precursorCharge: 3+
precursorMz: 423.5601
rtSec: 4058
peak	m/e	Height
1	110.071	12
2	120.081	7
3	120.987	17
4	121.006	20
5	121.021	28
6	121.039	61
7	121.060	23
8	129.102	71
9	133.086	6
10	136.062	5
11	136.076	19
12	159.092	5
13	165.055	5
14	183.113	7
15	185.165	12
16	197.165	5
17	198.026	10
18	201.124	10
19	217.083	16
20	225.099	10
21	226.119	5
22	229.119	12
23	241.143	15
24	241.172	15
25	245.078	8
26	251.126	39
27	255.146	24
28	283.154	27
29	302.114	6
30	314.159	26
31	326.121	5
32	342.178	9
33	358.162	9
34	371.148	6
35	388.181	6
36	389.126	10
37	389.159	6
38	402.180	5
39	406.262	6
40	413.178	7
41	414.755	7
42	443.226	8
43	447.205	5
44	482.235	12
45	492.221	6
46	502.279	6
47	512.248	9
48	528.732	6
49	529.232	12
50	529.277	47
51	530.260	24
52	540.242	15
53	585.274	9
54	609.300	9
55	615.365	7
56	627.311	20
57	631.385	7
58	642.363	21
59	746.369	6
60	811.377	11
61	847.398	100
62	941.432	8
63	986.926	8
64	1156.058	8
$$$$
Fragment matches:
| m/z | ion |
|---|---|
| 255.146 | y2 |
| 342.178 | y3 |
| 443.226 | y4 |
| 530.260 | y5 |
| 627.311 | y6 |
| 314.159 | y6^2 |
| 529.277 | b4 |
| 642.363 | b5 |
| 609.300 | y6-H2O |
| 512.248 | b4-NH3 |
| 413.178 | STSH internal |
| 110.071 | imm. H |
| 159.092 | imm. W |
Candidate: KVWDLPSTSHV
Certainty: confident, 99%
Calculated mass: 1267.6561 Da; Matched intensity: 23%; Protein: T-cell immunoglobulin and mucin domain-containing protein 4 (TIMD4, Q96H15); Protein positions: 256-266; Organism: Homo sapiens; Precursor neutral mass: 1267.658 Da; Residues whose order the peaks leave open: K1-D4, H10-V11

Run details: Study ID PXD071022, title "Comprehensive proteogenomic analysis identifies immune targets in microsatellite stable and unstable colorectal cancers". Sampled organism(s): Homo sapiens. The sample: material: primary tumor tissue (colon); clinical group: colorectal signet ring cell carcinoma; extract: HLA class I peptides (W6/32 immunoprecipitation). No enzymatic digestion preceded the measurement of these peptides. For these measurements the instrument was Orbitrap Ascend.